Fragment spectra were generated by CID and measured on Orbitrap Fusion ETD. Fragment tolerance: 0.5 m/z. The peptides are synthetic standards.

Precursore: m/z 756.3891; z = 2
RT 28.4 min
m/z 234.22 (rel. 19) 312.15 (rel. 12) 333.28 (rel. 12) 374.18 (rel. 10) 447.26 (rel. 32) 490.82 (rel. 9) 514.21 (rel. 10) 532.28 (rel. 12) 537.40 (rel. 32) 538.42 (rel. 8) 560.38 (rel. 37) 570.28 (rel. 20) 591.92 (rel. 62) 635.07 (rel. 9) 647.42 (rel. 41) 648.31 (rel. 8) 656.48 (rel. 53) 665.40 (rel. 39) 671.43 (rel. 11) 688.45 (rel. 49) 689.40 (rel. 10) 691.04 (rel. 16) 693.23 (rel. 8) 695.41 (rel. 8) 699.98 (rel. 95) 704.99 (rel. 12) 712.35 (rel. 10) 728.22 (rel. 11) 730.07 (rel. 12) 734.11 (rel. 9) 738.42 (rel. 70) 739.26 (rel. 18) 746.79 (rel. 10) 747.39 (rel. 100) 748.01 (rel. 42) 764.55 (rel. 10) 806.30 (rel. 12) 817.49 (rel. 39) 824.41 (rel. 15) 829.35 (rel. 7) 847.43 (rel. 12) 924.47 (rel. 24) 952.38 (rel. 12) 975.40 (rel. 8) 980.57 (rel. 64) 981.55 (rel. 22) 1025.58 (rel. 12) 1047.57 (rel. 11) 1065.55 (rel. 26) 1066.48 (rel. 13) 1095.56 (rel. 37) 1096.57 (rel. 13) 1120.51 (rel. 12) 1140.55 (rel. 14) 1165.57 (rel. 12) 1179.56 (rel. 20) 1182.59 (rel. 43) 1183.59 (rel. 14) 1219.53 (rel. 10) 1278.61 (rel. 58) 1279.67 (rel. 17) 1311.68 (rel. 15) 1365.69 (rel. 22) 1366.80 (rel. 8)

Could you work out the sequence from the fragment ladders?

Converting the precursor at m/z 756.3891 (2+) to neutral mass gives 1510.764 Da.

Series: y; read from: C-terminus; start: water plus a proton (19.018):
y2 234.22: +215.20 = a gap (could be K/Q + S, or N + T, in either order)
y3 333.28: +99.06 = V
y4 447.26: +113.98 = N
y5 560.38: +113.12 = L/I
y6 688.45: +128.07 = K/Q
y7 817.49: +129.04 = E
y8 980.57: +163.08 = Y
y9 1095.56: +114.99 = D
y10 1182.59: +87.03 = S
y11 1311.68: +129.09 = E
Interval from the last y ion to the full peptide (MH+): 200.09 = a gap (could be A + E, or L/I + S, or T + V, in either order)

b series, N-terminal residue first, counted from a proton (1.007):
b? 532.28: +531.27 = an unread stretch
b? 695.41: +163.13 = Y
b? 824.41: +129.00 = E
b? 952.38: +127.97 = K/Q
b? 1065.55: +113.17 = L/I
b? 1179.56: +114.01 = N
b? 1278.61: +99.05 = V
b? 1365.69: +87.08 = S
Step from the final b ion to the whole peptide (MH+ - H2O): 128.07 = K/Q

The steps fix [200.09 Da]ESDYE(K/Q)LNVS(K/Q), where a mass stands for residues that they leave open. Leu and Ile weigh the same, so both are written L.

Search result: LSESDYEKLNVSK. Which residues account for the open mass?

200.09 = LS (calculated 200.116)
The whole peptide comes to 1510.752 Da, against 1510.764 measured.

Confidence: 99%
Matched peaks:
234.22  y_2
312.15  b_3-H2O
333.28  y_3
447.26  y_4
490.82  y_8++
514.21  b_5-H2O
532.28  b_5
560.38  y_5
591.92  y_10++
656.48  y_11++
671.43  y_6-NH3
688.45  y_6
689.40  y_6 13C
691.04  y_12-H2O++
695.41  b_6
699.98  y_12++
747.39  parent-H2O++
806.30  b_7-H2O
817.49  y_7
824.41  b_7
924.47  a_8
952.38  b_8
980.57  y_8
981.55  y_8 13C
1047.57  b_9-H2O
1065.55  b_9
1066.48  b_9 13C
1095.56  y_9
1096.57  y_9 13C
1165.57  y_10-NH3
1179.56  b_10
1182.59  y_10
1183.59  y_10 13C
1278.61  b_11
1279.67  b_11 13C
1311.68  y_11
1365.69  b_12
1366.80  b_12 13C